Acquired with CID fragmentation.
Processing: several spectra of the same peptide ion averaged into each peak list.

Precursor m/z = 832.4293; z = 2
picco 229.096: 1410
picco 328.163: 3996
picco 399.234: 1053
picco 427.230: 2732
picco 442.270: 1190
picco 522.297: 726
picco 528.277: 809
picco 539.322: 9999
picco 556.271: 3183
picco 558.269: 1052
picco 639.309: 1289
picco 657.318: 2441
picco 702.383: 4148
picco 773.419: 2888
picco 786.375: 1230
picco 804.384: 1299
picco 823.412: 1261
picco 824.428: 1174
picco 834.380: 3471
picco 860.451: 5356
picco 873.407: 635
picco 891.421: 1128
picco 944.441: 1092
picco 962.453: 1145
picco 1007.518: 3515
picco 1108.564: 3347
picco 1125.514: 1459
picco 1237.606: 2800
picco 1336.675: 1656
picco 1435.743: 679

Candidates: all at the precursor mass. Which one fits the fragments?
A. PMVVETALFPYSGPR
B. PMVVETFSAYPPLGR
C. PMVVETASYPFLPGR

Best fit: B
Matched b and y ions: 11 for A, 19 for B and 11 for C.

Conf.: 0.99
Ion assignments: b2 229.096, b3 328.163, a4 399.234, b4 427.230, y4 442.270, y5-NH3 522.297, a5 528.277, y5 539.322, b5 556.271, b6-H2O 639.309, b6 657.318, y6 702.383, y7 773.419, b7-H2O 786.375, b7 804.384, precursor-H2O^2 823.412, y8 860.451, b8-H2O 873.407, b8 891.421, b9-H2O 944.441, b9 962.453, y9 1007.518, y10 1108.564, b10 1125.514, y11 1237.606, y12 1336.675, y13 1435.743